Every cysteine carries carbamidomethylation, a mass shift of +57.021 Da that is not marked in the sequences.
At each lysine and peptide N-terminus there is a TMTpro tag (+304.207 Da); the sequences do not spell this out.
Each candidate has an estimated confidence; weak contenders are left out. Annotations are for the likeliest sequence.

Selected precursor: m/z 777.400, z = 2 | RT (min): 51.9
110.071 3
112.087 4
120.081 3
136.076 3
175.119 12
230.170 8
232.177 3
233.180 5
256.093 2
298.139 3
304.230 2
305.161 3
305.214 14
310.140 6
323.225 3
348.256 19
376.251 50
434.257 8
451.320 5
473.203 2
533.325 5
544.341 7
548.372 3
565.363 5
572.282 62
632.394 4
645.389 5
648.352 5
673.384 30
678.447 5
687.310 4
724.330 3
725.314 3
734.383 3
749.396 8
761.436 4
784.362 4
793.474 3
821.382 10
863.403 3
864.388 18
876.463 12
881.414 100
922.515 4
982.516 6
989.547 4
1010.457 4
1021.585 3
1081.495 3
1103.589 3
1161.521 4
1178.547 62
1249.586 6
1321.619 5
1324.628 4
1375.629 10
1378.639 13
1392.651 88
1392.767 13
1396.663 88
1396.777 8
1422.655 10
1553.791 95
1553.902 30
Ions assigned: immonium R-NH3 at 112.087, immonium F at 120.081, immonium Y at 136.076, y1 at 175.119, PAE internal at 298.139, y2-NH3 at 305.161, intact tag at 305.214, PPD internal at 310.140, a1 at 348.256, b1 at 376.251, PPDY internal at 473.203, b3 at 544.341, y4 at 572.282, a4 at 645.389, b4 at 673.384, y5 at 687.310, y6 at 784.362, y7-H2O at 863.403, y7-NH3 at 864.388, y7 at 881.414, b7 at 982.516, y8 at 1010.457, y9 at 1081.495, y10-NH3 at 1161.521, y10 at 1178.547, precursor at 1553.791
Ranked matches: {"APAEPPDYSFR": "99%"}
Modifications: only the fixed ones
Elemental formula: C65[13C]7H105N15[15N]2O21
Theoretical neutral mass: 1552.7846 Da
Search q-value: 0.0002
From protein: Centrosomal protein 170B (Cep170b, D4A1G8)
Organism: Rattus norvegicus
Observed mass: 1552.785 Da
Residues whose order the peaks leave open: Y8-F10

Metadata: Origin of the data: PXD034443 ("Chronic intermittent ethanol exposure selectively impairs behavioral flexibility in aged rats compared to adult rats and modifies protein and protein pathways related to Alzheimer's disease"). Biological source: Rattus norvegicus. Sample conditions: material: hippocampus; time: aged (70 weeks old at start); tmt mix: ethanol gavage and water gavage rats; fraction: 16. The proteins were cleaved with trypsin. The data come from Q Exactive HF.